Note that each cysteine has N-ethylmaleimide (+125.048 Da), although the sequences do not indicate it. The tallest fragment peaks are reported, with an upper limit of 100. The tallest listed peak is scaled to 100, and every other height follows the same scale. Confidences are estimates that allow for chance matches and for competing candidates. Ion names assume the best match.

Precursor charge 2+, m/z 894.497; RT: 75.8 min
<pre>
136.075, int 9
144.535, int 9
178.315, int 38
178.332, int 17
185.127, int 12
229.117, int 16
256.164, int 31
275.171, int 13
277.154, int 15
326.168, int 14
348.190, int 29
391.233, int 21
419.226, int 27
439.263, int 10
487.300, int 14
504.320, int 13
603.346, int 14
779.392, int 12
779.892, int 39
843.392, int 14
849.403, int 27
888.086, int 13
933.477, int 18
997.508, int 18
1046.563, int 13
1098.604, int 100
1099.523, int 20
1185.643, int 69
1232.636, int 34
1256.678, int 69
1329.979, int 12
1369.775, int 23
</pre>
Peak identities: {"imm. Y": 136.075, "b2": 185.127, "internal-EV": 229.117, "b3": 256.164, "y3": 275.171, "internal-YL": 277.154, "internal-PEV": 326.168, "internal-LAY": 348.190, "a4": 391.233, "b4": 419.226, "b6": 603.346, "y12": 1098.604, "b12": 1185.643, "b13": 1256.678}
Best hit: ALAYLASPEVVAASAVAGK
Match probability: 90%
Mods: none
Molecular formula: C81H134N20O25
Calculated monoisotopic mass: 1786.9829 Da
Backbone bonds with an ion: 8 of 18

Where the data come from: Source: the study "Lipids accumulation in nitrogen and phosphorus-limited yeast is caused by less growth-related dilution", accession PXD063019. The study's record names Yarrowia lipolytica and Rhodotorula toruloides. Recorded for this sample: strain: IFO0880; material: cells; method: label-free data-dependent acquisition, Orbitrap Fusion Lumos. The proteins underwent trypsin digestion. Fragmented by HCD.